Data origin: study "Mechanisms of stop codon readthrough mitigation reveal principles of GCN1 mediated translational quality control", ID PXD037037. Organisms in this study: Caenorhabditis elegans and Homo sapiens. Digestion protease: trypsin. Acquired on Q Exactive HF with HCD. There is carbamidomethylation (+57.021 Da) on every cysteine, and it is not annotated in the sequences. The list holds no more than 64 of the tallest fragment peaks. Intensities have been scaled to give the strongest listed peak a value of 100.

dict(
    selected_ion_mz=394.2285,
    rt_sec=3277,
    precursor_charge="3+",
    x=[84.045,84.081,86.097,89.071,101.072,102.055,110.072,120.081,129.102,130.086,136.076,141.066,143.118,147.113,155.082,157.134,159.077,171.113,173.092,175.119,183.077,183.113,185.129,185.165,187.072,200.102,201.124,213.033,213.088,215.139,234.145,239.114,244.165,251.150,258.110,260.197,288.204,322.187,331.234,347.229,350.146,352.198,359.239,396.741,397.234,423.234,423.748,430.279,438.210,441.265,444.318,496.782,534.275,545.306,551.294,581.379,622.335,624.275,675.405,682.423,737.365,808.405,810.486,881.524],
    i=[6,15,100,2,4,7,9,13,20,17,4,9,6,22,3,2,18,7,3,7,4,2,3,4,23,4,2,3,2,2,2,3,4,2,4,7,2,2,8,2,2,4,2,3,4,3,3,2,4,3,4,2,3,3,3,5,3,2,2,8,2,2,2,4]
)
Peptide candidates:
1. LGEAQTHIALK, 0.99
Modified residues: none; Molecular formula: C52H89N15O16; Theoretical neutral mass: 1179.6612 Da; Precursor mass error: +2.1 ppm; Intensity explained: 78%; Protein match: EF-hand domain-containing protein (efhd-1, Q9U2A6); Protein positions: 573-583; Precursor neutral mass: 1179.664 Da
Assigned peaks: immonium E-H2O (84.05), immonium K-NH3 (84.08), immonium L/I (86.10), immonium Q (101.07), immonium E (102.06), immonium H (110.07), y1-H2O (129.10), y1-NH3 (130.09), a2 (143.12), y1 (147.11), IA-CO internal (157.13), GE-CO internal (159.08), b2 (171.11), IA internal (185.13), GE internal (187.07), AQ internal (200.10), TH internal (239.11), HI internal (251.15), GEA internal (258.11), y2 (260.20), HIA internal (322.19), y3 (331.23), THI internal (352.20), y7-H2O 2+ (396.74), y7-NH3 2+ (397.23), THIA internal (423.23), AQTH internal (438.21), y8 2+ (441.27), y4 (444.32), y9-H2O 2+ (496.78), y5 (581.38), y6 (682.42), b7 (737.37), y7 (810.49), y8 (881.52)